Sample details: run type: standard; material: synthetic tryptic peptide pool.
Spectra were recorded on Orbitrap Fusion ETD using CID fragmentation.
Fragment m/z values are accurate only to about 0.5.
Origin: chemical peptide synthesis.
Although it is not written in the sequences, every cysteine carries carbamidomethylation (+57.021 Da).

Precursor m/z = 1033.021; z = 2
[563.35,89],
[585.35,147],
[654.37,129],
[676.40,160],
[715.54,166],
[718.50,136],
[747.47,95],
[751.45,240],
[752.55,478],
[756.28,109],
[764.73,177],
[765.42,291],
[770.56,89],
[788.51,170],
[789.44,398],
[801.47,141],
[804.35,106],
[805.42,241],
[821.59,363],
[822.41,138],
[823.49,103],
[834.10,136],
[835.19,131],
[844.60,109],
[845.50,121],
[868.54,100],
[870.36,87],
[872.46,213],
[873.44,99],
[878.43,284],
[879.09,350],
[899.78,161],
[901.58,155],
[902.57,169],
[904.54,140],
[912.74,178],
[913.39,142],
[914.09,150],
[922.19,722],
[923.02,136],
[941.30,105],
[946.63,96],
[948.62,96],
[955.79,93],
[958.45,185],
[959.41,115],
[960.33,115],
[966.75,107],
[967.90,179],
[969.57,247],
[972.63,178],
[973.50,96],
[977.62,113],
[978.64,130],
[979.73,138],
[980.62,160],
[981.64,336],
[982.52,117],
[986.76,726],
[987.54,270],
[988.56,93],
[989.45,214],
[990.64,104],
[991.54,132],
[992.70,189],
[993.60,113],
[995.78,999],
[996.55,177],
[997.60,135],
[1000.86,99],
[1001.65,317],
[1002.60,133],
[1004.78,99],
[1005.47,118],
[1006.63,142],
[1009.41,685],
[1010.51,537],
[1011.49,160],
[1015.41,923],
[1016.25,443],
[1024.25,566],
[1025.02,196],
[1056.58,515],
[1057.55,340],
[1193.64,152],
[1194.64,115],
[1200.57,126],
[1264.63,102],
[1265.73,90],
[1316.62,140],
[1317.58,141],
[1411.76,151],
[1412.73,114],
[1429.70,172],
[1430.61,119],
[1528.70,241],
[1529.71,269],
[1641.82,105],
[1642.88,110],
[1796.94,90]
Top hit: MHEQQFAHPPLLVLNSFG (99%)
Mods: none
Theoretical neutral mass: 2064.0251 Da
Bonds covered: 12 of 17
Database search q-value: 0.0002
Cleavage: one end was not made by the enzyme
Peak labels:
b5	654.37
y14++	770.56
b6	801.47
b14++	821.59
y8-NH3	845.50
b7	872.46
b7 M+1	873.44
b16++	922.19
b8-H2O	991.54
b17++	995.78
b8	1009.41
b8 M+1	1010.51
precursor-H2O++	1024.25
y10	1056.58
y10 M+1	1057.55
y11	1193.64
y11 M+1	1194.64
y12	1264.63
y12 M+1	1265.73
b11	1316.62
b11 M+1	1317.58
y13	1411.76
y13 M+1	1412.73
b12	1429.70
b12 M+1	1430.61
b13	1528.70
b13 M+1	1529.71
b14	1641.82
b14 M+1	1642.88
y16	1796.94